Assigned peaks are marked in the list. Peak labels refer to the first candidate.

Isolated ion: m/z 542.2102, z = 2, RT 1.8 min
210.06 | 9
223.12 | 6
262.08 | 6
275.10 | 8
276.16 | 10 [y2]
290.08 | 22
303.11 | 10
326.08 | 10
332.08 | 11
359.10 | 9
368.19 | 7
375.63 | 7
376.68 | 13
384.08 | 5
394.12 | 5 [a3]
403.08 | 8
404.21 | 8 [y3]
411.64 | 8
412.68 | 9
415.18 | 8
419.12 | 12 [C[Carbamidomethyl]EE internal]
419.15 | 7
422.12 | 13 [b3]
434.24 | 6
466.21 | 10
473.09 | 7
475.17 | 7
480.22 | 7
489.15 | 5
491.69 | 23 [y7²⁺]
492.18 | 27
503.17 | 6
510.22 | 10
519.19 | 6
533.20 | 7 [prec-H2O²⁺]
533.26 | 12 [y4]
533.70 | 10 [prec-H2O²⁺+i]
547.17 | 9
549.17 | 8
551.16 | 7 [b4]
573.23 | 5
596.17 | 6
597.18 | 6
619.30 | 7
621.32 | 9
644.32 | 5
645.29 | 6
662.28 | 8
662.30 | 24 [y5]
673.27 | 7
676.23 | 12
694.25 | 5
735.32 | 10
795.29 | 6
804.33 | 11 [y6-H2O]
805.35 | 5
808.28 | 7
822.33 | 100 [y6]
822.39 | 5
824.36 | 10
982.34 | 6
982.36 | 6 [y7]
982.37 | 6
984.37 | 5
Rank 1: TC[Carbamidomethyl]C[Carbamidomethyl]EEQEK
Conf.: 99%
PTMs: carbamidomethylation on C2 and carbamidomethylation on C3
Chemical formula: C40H66N12O19S2
Monoisotopic mass: 1082.4009 Da
Precursor error: +4.6 ppm
Cleavages seen: 6 of 7
Residues the ladder does not order: E7-K8

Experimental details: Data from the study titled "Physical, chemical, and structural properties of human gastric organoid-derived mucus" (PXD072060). The study covers Homo sapiens and Sus scrofa domesticus. The sample: material: bioengineered gastric mucus (organoid air-liquid interface monolayer); strain: gastric organoid. The enzyme used for digestion was trypsin. Run on Bruker Daltonics timsTOF series.